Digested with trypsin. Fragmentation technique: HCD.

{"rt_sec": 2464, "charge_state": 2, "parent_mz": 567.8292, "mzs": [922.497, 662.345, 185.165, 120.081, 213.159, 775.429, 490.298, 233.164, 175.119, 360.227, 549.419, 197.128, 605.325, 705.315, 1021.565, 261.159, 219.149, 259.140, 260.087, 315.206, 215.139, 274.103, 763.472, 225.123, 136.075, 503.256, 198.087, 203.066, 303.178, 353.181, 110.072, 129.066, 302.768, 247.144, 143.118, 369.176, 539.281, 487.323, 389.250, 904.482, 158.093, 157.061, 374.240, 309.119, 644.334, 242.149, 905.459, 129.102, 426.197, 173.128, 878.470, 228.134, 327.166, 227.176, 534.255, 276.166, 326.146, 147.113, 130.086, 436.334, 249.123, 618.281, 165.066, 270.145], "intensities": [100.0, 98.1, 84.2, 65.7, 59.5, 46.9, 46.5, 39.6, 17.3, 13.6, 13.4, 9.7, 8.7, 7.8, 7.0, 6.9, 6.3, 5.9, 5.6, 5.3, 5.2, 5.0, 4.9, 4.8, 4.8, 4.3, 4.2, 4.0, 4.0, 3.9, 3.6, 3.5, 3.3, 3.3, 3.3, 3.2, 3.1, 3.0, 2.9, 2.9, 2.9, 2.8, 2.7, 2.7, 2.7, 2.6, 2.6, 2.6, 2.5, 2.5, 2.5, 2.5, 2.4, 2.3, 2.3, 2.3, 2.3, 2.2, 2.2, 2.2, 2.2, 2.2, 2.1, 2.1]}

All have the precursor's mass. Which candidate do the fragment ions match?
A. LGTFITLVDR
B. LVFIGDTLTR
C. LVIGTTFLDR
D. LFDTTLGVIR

(B)
Count of matched b and y ions: 2 for A, 11 for B, 4 for C and 3 for D.

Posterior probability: 0.99
Ions assigned: [(120.081, "imm(F)"), (158.093, "y1-NH3+"), (175.119, "y1+"), (185.165, "a2+"), (197.128, "int(TL-H2O)"), (213.159, "b2+"), (215.139, "int(TL)"), (219.149, "int(VF-CO)"), (233.164, "int(FI-CO)"), (247.144, "int(VF)"), (259.140, "y2-NH3+"), (261.159, "int(FI)"), (274.103, "int(GDT)"), (276.166, "y2+"), (360.227, "b3+"), (389.250, "y3+"), (490.298, "y4+"), (605.325, "y5+"), (644.334, "y6-H2O+"), (662.345, "y6+"), (775.429, "y7+"), (904.482, "y8-H2O+"), (922.497, "y8+"), (1021.565, "y9+")]